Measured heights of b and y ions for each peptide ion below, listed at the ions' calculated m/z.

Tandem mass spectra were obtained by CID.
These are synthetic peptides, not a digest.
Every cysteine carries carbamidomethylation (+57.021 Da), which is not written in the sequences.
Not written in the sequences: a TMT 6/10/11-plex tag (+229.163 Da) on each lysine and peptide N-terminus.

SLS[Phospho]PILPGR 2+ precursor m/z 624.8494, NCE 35
mz:175.119 y:100 id:y1
mz:317.202 y:300 id:b1
mz:329.193 y:3601 id:y3
mz:430.286 y:400 id:b2
mz:442.277 y:2400 id:y4
mz:466.752 y:200 id:y8 2+
mz:555.361 y:400 id:y5
mz:597.285 y:10000 id:b3
mz:652.414 y:9702 id:y6
mz:807.422 y:1600 id:b5
mz:819.412 y:100 id:y7
mz:920.506 y:3201 id:b6
mz:1074.580 y:100 id:b8

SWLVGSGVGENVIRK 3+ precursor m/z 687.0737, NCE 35
mz:317.202 y:938 id:b1
mz:376.276 y:3438 id:y1
mz:429.790 y:4375 id:y5 2+
mz:494.311 y:312 id:y6 2+
mz:503.282 y:1875 id:b2
mz:522.822 y:625 id:y7 2+
mz:532.377 y:5000 id:y2
mz:572.356 y:312 id:y8 2+
mz:616.366 y:3750 id:b3
mz:644.383 y:1562 id:y10 2+
mz:645.461 y:4062 id:y3
mz:672.893 y:10000 id:y11 2+
mz:715.434 y:5312 id:b4
mz:722.428 y:5000 id:y12 2+
mz:744.529 y:312 id:y4
mz:772.456 y:938 id:b5
mz:778.970 y:2188 id:y13 2+
mz:842.473 y:3750 id:b14 2+
mz:858.572 y:3125 id:y5
mz:859.488 y:1562 id:b6
mz:872.009 y:5625 id:y14 2+
mz:916.509 y:4062 id:b7
mz:1015.577 y:938 id:b8
mz:1044.636 y:625 id:y7
mz:1072.599 y:312 id:b9
mz:1200.726 y:312 id:y9
mz:1201.641 y:1250 id:b10
mz:1344.780 y:312 id:y11

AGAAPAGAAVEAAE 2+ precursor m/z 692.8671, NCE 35
mz:290.135 y:1000 id:y3
mz:419.177 y:3001 id:y4
mz:429.266 y:2001 id:b3
mz:500.303 y:10000 id:b4
mz:518.246 y:2001 id:y5
mz:589.283 y:3001 id:y6
mz:660.320 y:2001 id:y7
mz:668.393 y:2001 id:b6
mz:717.341 y:1000 id:y8
mz:796.451 y:7002 id:b8
mz:867.489 y:8004 id:b9
mz:885.431 y:8004 id:y10
mz:956.468 y:1000 id:y11
mz:966.557 y:8004 id:b10
mz:1095.600 y:4002 id:b11
mz:1166.637 y:1000 id:b12

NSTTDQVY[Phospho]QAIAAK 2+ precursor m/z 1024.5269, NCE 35
mz:344.213 y:500 id:b1
mz:376.276 y:1300 id:y1
mz:431.245 y:400 id:b2
mz:447.313 y:1400 id:y2
mz:518.350 y:2600 id:y3
mz:532.293 y:400 id:b3
mz:631.434 y:900 id:y4
mz:633.341 y:500 id:b4
mz:650.847 y:200 id:y9 2+
mz:702.471 y:900 id:y5
mz:748.367 y:5898 id:b5
mz:830.530 y:700 id:y6
mz:876.426 y:1000 id:b6
mz:975.494 y:10000 id:b7
mz:1073.559 y:1200 id:y7
mz:1172.628 y:700 id:y8
mz:1218.524 y:500 id:b8
mz:1300.686 y:200 id:y9
mz:1346.583 y:500 id:b9
mz:1415.713 y:600 id:y10
mz:1417.620 y:900 id:b10
mz:1516.761 y:500 id:y11
mz:1530.704 y:1600 id:b11
mz:1601.741 y:900 id:b12
mz:1617.809 y:300 id:y12
mz:1672.778 y:800 id:b13
mz:1704.841 y:300 id:y13

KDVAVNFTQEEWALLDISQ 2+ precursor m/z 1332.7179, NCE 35
mz:587.428 y:300 id:b1
mz:702.455 y:900 id:b2
mz:731.427 y:400 id:b9 2+
mz:795.948 y:1000 id:b10 2+
mz:801.523 y:400 id:b3
mz:860.470 y:2900 id:b11 2+
mz:872.561 y:600 id:b4
mz:945.504 y:200 id:y8
mz:953.509 y:1700 id:b12 2+
mz:971.629 y:1000 id:b5
mz:989.028 y:7002 id:b13 2+
mz:1045.570 y:4900 id:b14 2+
mz:1085.672 y:500 id:b6
mz:1102.112 y:1000 id:b15 2+
mz:1159.625 y:10000 id:b16 2+
mz:1216.167 y:1700 id:b17 2+
mz:1232.740 y:600 id:b7
mz:1259.683 y:700 id:b18 2+
mz:1333.788 y:100 id:b8
mz:1461.847 y:500 id:b9
mz:1590.889 y:500 id:b10
mz:1719.932 y:800 id:b11
mz:1906.011 y:400 id:b12
mz:1977.048 y:500 id:b13

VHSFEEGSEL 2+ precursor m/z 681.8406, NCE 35
mz:329.239 y:200 id:b1
mz:405.198 y:100 id:y4
mz:415.224 y:900 id:b5 2+
mz:466.298 y:800 id:b2
mz:479.745 y:1801 id:b6 2+
mz:508.256 y:2900 id:b7 2+
mz:517.725 y:200 id:y9 2+
mz:534.241 y:600 id:y5
mz:551.772 y:1500 id:b8 2+
mz:553.330 y:500 id:b3
mz:616.293 y:10000 id:b9 2+
mz:663.283 y:1600 id:y6
mz:700.398 y:800 id:b4
mz:810.352 y:100 id:y7
mz:829.441 y:1899 id:b5
mz:897.384 y:100 id:y8
mz:958.483 y:1400 id:b6
mz:1015.505 y:700 id:b7
mz:1034.443 y:100 id:y9
mz:1102.537 y:500 id:b8

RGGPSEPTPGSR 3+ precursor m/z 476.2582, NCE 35
mz:175.119 y:1100 id:y1
mz:193.639 y:200 id:b1 2+
mz:208.616 y:600 id:y4 2+
mz:250.661 y:700 id:b3 2+
mz:259.140 y:300 id:y5 2+
mz:262.151 y:100 id:y2
mz:299.187 y:500 id:b4 2+
mz:307.666 y:1400 id:y6 2+
mz:319.172 y:500 id:y3
mz:342.703 y:1500 id:b5 2+
mz:372.188 y:200 id:y7 2+
mz:386.271 y:500 id:b1
mz:407.224 y:10000 id:b6 2+
mz:416.225 y:5601 id:y4
mz:443.293 y:700 id:b2
mz:455.751 y:3999 id:b7 2+
mz:464.230 y:3601 id:y9 2+
mz:492.741 y:1400 id:y10 2+
mz:500.314 y:400 id:b3
mz:506.275 y:3201 id:b8 2+
mz:517.273 y:1100 id:y5
mz:521.252 y:200 id:y11 2+
mz:554.801 y:500 id:b9 2+
mz:583.312 y:2200 id:b10 2+
mz:597.367 y:700 id:b4
mz:614.326 y:8198 id:y6
mz:626.828 y:2200 id:b11 2+
mz:684.399 y:200 id:b5
mz:743.368 y:300 id:y7
mz:813.442 y:1000 id:b6
mz:830.400 y:200 id:y8
mz:927.453 y:100 id:y9
mz:984.474 y:100 id:y10
mz:1011.542 y:200 id:b8

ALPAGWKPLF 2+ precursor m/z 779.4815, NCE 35
mz:301.207 y:1200 id:b1
mz:414.291 y:2000 id:b2
mz:572.839 y:200 id:y8 2+
mz:582.381 y:300 id:b4
mz:591.874 y:10000 id:b7 2+
mz:629.381 y:200 id:y9 2+
mz:639.403 y:300 id:b5
mz:640.400 y:300 id:b8 2+
mz:696.942 y:1700 id:b9 2+
mz:733.481 y:500 id:y4
mz:825.482 y:300 id:b6
mz:919.560 y:100 id:y5
mz:976.582 y:300 id:y6
mz:1047.619 y:100 id:y7
mz:1144.672 y:2700 id:y8
mz:1182.740 y:300 id:b7
mz:1257.756 y:300 id:y9

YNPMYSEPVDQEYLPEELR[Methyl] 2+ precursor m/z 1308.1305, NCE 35
mz:393.234 y:600 id:b1
mz:431.261 y:500 id:y3
mz:507.276 y:3501 id:b2
mz:604.329 y:800 id:b3
mz:657.357 y:3999 id:y5
mz:735.370 y:2600 id:b4
mz:751.380 y:400 id:y12 2+
mz:770.441 y:1500 id:y6
mz:898.433 y:3701 id:b5
mz:933.504 y:2600 id:y7
mz:985.465 y:2500 id:b6
mz:1062.547 y:1100 id:y8
mz:1112.017 y:200 id:y18 2+
mz:1114.508 y:7700 id:b7
mz:1190.605 y:10000 id:y9
mz:1211.560 y:500 id:b8
mz:1310.629 y:100 id:b9
mz:1404.701 y:100 id:y11
mz:1425.656 y:7002 id:b10
mz:1501.753 y:6699 id:y12
mz:1553.714 y:400 id:b11
mz:1630.796 y:900 id:y13
mz:1682.757 y:800 id:b12
mz:1717.828 y:1400 id:y14
mz:1845.820 y:500 id:b13
mz:1880.891 y:700 id:y15
mz:1958.904 y:1400 id:b14

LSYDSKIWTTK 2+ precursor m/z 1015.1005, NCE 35
mz:343.254 y:600 id:b1
mz:376.276 y:1400 id:y1
mz:430.286 y:500 id:b2
mz:477.323 y:1000 id:y2
mz:576.837 y:300 id:b6 2+
mz:578.371 y:2300 id:y3
mz:593.350 y:300 id:b3
mz:617.900 y:300 id:y6 2+
mz:633.379 y:600 id:b7 2+
mz:661.416 y:10000 id:y7 2+
mz:708.377 y:8701 id:b4
mz:718.929 y:600 id:y8 2+
mz:726.419 y:900 id:b8 2+
mz:764.450 y:4900 id:y4
mz:776.942 y:700 id:b9 2+
mz:795.409 y:400 id:b5
mz:800.461 y:700 id:y9 2+
mz:827.466 y:1000 id:b10 2+
mz:843.977 y:2400 id:y10 2+
mz:877.534 y:1899 id:y5
mz:1152.667 y:2000 id:b6
mz:1234.792 y:400 id:y6
mz:1265.751 y:2600 id:b7
mz:1321.824 y:6602 id:y7
mz:1436.851 y:800 id:y8
mz:1451.830 y:2100 id:b8
mz:1552.878 y:600 id:b9
mz:1599.915 y:400 id:y9
mz:1653.925 y:700 id:b10
mz:1686.947 y:1100 id:y10

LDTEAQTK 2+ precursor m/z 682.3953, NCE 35
mz:343.254 y:1899 id:b1
mz:376.276 y:3000 id:y1
mz:458.281 y:10000 id:b2
mz:477.323 y:3301 id:y2
mz:511.272 y:1100 id:y7 2+
mz:559.329 y:1600 id:b3
mz:605.382 y:2200 id:y3
mz:676.419 y:2700 id:y4
mz:688.371 y:1700 id:b4
mz:759.409 y:1700 id:b5
mz:805.462 y:1500 id:y5
mz:887.467 y:2700 id:b6
mz:906.509 y:9800 id:y6
mz:988.515 y:1300 id:b7
mz:1021.536 y:3799 id:y7